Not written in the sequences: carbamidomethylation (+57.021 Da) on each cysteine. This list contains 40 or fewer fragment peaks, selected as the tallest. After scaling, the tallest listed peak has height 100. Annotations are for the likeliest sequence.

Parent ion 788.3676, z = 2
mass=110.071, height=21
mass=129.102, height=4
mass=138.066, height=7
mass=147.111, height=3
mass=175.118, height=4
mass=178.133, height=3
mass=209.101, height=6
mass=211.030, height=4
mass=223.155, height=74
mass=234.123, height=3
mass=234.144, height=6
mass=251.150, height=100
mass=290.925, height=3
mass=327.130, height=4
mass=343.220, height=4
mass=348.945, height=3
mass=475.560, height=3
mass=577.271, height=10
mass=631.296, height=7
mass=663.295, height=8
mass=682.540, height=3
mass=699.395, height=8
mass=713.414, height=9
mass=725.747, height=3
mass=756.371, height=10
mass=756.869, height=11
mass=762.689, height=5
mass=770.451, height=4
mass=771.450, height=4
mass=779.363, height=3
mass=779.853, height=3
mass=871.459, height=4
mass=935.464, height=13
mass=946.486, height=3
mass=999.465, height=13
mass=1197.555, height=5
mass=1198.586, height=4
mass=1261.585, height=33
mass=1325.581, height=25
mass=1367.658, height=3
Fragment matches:
mz,ion
147.111,y1 +K
234.144,y2 +S
999.465,y8
1325.581,y11 +PND
663.295,y11²⁺
251.150,b2 +HL
577.271,b5 +PND
129.102,y1-H2O
935.464,y8-CH4SO
1261.585,y11-CH4SO
631.296,y11-CH4SO²⁺
223.155,a2
756.371,precursor-CH4SO²⁺
779.363,precursor-H2O²⁺
779.853,precursor-NH3²⁺
327.130,int. PND
110.071,imm(H)
756.869,precursor-CH4SO²⁺ iso1
Best match: HLPNDPM[Oxidation]FQM[Oxidation]VSK [fairly high, 90%]
Formula: C68H106N18O21S2; Monoisotopic mass: 1574.7221 Da; Matched intensity: 79%; Protein's organism: Marchantia polymorpha; Precursor neutral mass: 1574.721 Da

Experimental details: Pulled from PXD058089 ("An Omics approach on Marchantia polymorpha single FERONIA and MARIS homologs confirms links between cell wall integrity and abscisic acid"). The sample is from Marchantia polymorpha. Recorded for this sample: run type: fraction series; material: thallus with rhizoids; pooled conditions: Tak-1, Tak-2, Mpfer-1, Mpmri-1; extract: strong cation exchange fractionation; fraction: SCX fraction 8. Digested with trypsin. The instrument was Q Exactive Plus, and the fragmentation method was HCD.